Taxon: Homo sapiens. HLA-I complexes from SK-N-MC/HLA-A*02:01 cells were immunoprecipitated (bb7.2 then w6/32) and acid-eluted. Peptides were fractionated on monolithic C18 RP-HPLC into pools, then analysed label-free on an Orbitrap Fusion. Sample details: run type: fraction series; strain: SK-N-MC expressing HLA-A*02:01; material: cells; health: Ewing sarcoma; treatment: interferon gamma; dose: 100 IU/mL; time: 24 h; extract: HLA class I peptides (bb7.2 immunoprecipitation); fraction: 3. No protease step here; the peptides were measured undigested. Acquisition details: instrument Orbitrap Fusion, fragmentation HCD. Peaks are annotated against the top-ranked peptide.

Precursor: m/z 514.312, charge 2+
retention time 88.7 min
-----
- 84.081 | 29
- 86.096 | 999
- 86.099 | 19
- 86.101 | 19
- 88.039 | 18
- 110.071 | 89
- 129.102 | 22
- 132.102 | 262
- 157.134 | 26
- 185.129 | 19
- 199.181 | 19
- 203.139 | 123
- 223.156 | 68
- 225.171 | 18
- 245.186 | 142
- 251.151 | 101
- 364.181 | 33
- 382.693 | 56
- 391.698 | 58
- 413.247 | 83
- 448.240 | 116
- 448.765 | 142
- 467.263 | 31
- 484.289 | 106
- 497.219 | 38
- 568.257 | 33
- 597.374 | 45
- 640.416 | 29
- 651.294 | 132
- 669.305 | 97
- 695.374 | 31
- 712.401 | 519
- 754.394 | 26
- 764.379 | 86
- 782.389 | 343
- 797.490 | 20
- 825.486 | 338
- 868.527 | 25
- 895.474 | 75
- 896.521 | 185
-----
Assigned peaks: 132.102 (y1 +L); 203.139 (y2 +A); 484.289 (b4); 597.374 (b5 +L); 712.401 (b6 +D); 825.486 (b7 +L); 413.247 (b7²⁺); 896.521 (b8 +A); 448.765 (b8²⁺); 185.129 (y2-H2O); 467.263 (b4-NH3); 695.374 (b6-NH3); 797.490 (a7); 868.527 (a8); 86.096 (imm L/I); 88.039 (imm D)
Putative IDs:
- RLVDLDLAL [99%]
Monoisotopic mass: 1026.6073 Da | Backbone bonds with an ion: 5 of 8 | Protein: Kinetochore-associated protein 1 (KNTC1, P50748) | Measured neutral mass: 1026.609 Da | Order not fixed by the main ion series: R1-D4